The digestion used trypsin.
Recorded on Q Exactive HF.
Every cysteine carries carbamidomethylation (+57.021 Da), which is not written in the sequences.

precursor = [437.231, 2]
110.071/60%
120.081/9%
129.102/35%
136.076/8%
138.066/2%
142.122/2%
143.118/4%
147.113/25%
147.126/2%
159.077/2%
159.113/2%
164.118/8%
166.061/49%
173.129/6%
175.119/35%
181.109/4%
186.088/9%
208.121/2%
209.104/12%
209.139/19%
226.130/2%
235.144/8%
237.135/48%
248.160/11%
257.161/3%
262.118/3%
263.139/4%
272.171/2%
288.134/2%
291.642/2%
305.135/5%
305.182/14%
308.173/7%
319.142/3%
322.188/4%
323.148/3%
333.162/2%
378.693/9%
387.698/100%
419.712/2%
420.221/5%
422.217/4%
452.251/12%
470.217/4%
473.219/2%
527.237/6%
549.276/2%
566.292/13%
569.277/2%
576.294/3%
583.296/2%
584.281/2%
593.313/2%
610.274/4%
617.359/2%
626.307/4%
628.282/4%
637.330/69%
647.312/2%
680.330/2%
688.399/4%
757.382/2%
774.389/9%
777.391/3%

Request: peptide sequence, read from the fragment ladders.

Precursor m/z 437.231 at 2+ works out to 872.447 Da neutral mass.

y ions, from the C-terminus, starting at water plus a proton (19.018):
y1 147.113: +128.095 = K
y2 248.160: +101.047 = T
y3 305.182: +57.022 = G
y4 452.251: +147.069 = F
y5 566.292: +114.041 = N
y6 637.330: +71.038 = A
y7 774.389: +137.059 = H
Subtracting the last y ion from MH+: 99.07 = V

b ladder, starting at 1.007 for a proton, read from the N-terminus:
b2 237.135: +236.128 = a gap (could be H + V, in either order)
b3 308.173: +71.038 = A
b4 422.217: +114.044 = N
b5 569.277: +147.060 = F
b6 626.307: +57.030 = G
Last b ion to whole peptide (MH+, less water): 229.14 = a gap (could be K + T, in either order)

The spectrum is assigned to VHANFGTK, calculated mass 872.450 Da.

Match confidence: firm
Fragment matches: 147.11 = y1+, 248.16 = y2+, 305.18 = y3+, 452.25 = y4+, 566.29 = y5+, 637.33 = y6+, 774.39 = y7+, 387.70 = y7++, 237.14 = b2+, 308.17 = b3+, 422.22 = b4+, 569.28 = b5+, 626.31 = b6+, 129.10 = y1-H2O+, 549.28 = y5-NH3+, 378.69 = y7-H2O++, 209.14 = a2+, 159.08 = internal GT, 181.11 = internal HA-CO, 186.09 = internal AN, 209.10 = internal HA, 262.12 = internal NF, 319.14 = internal NFG, 323.15 = internal HAN, 470.22 = internal HANF, 110.07 = Imm-H, 120.08 = Imm-F